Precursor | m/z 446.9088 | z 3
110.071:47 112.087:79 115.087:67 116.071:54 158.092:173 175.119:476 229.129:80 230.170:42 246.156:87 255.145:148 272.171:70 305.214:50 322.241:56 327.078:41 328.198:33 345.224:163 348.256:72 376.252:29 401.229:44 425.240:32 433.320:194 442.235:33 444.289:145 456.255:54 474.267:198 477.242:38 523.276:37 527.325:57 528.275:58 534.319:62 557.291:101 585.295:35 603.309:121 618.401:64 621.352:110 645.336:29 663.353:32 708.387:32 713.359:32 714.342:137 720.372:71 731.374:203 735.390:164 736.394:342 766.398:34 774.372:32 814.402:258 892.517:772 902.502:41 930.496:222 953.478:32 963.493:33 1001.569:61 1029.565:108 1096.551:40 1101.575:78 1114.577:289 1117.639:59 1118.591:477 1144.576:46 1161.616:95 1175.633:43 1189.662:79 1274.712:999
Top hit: [+304.2071]-RM[+15.9949]QEEVAR
P(correct): 99%
Modified residues: a TMTpro tag on the N-terminus and oxidation on M2
Matched intensity: 34%
Cleavages seen: 6 of 7
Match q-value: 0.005
Source protein: Plectin (Plec, Q9QXS1)
Protein positions: 1541-1548
Taxon: Mus musculus
Neutral mass: 1337.705 Da
Residues the ladder does not order: R1-M2
Marked peaks:
110.071 47 ?
112.087 79 immonium R-NH3
115.087 67 ?
116.071 54 ?
158.092 173 y1-NH3+
175.119 476 y1+
229.129 80 y2-NH3+
230.170 42 ?
246.156 87 y2+
255.145 148 ?
272.171 70 ?
305.214 50 cleaved tag
322.241 56 ?
327.078 41 ?
328.198 33 y3-NH3+
345.224 163 y3+
348.256 72 ?
376.252 29 ?
401.229 44 ?
425.240 32 ?
433.320 194 a1+
442.235 33 ?
444.289 145 ?
456.255 54 y4-H2O+
474.267 198 y4+
477.242 38 ?
523.276 37 ?
527.325 57 ?
528.275 58 ?
534.319 62 ?
557.291 101 ?
585.295 35 y5-H2O+
603.309 121 y5+
618.401 64 ?
621.352 110 ?
645.336 29 ?
663.353 32 ?
708.387 32 ?
713.359 32 y6-H2O+
714.342 137 y6-NH3+
720.372 71 ?
731.374 203 y6+
735.390 164 ?
736.394 342 ?
766.398 34 ?
774.372 32 ?
814.402 258 y7-CH4SO+
892.517 772 ?
902.502 41 ?
930.496 222 b5-CH4SO+
953.478 32 ?
963.493 33 ?
1001.569 61 ?
1029.565 108 b6-CH4SO+
1096.551 40 ?
1101.575 78 ?
1114.577 289 ?
1117.639 59 ?
1118.591 477 ?
1144.576 46 ?
1161.616 95 ?
1175.633 43 ?
1189.662 79 ?
1274.712 999 ?

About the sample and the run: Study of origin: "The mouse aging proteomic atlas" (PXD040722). Biological source: Mus musculus. The sample: strain: C57BL/6J; genotype: wild type; mixed in run: ages 6, 15, 24 and 30 months. Digestion: trypsin. For these measurements the instrument was Orbitrap Fusion Lumos.